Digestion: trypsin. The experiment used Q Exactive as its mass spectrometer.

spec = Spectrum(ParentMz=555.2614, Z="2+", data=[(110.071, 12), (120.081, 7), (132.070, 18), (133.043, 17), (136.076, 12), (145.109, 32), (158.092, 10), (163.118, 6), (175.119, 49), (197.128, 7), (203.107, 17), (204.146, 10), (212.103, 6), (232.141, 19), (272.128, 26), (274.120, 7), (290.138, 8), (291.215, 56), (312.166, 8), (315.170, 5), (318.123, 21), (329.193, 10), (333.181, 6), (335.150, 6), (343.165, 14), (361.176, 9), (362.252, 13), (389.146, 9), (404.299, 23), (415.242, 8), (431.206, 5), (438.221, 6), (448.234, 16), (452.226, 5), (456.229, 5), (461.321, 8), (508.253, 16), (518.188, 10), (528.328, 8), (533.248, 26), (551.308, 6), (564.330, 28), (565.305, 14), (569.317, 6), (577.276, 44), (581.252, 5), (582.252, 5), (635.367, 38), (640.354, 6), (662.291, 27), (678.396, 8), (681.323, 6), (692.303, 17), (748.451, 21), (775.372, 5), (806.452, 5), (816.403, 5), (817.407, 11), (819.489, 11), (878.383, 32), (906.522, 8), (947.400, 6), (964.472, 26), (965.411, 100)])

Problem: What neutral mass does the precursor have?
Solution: 1108.508 Da, found by subtracting 1.00728 from the m/z and multiplying the difference by 2.

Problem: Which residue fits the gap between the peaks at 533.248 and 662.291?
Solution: Taking the difference yields 129.043, in agreement with glutamate (E), residue mass 129.043.

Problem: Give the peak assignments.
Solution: 133.043 is immonium C(cam); 145.109 is cleaved tag; 158.092 is y1-17; 175.119 is y1; 204.146 is a1; 232.141 is b1; 318.123 is y2-17; 335.150 is y2; 431.206 is y3-17; 448.234 is y3; 518.188 is DEIC[Carbamidomethyl] internal; 533.248 is b3; 577.276 is y4; 662.291 is b4; 692.303 is y5; 775.372 is b5; 878.383 is y6

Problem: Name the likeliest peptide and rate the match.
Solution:
1. [iTRAQ4plex]-SWDEIC[Carbamidomethyl]R (secure)

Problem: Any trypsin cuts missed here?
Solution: No, none.

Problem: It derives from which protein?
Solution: Dynein axonemal heavy chain 7 (Dnah7b, L7N1Y0), residues 3371 to 3377 (not unique: other genes encoding it, 2).

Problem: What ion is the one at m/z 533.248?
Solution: mz=533.248; ion=b3; description=the first 3 residues (SWD), charge 1+

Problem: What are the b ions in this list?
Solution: b1, b3, b4 and b5.